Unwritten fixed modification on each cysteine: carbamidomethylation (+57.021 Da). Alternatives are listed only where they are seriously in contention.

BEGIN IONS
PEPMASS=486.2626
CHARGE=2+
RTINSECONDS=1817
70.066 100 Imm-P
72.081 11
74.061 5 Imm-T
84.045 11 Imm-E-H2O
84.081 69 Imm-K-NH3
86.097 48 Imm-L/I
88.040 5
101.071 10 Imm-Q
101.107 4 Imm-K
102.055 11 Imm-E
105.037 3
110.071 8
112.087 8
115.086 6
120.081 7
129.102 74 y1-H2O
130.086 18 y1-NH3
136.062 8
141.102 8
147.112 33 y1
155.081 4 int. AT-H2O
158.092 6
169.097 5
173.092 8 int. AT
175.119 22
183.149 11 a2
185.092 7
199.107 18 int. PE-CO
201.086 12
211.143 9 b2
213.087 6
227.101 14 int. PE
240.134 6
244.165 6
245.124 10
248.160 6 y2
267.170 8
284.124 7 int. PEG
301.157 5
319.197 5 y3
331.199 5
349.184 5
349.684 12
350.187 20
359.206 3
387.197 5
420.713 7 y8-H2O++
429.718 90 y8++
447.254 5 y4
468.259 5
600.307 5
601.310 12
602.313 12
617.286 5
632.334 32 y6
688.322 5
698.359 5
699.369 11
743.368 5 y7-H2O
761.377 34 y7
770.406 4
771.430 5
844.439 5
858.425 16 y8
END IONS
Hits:
1. LPEGQQATK | very strong, 99%
PTMs: none
Molecular formula: C41H70N12O15
Monoisotopic mass: 970.5084 Da
Precursor mass error: +2.4 ppm
Intensity explained: 70%
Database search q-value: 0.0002
Residues the ladder does not order: G4-Q5

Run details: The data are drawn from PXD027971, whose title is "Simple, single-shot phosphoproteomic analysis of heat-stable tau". The study covers Macaca mulatta and Rattus norvegicus. Recorded for this sample: material: dorsolateral prefrontal cortex; time: 28.6 years of age; age group: aged; extract: heat-stable fraction, total lysate (unenriched). Digestion: trypsin. Run on Q Exactive.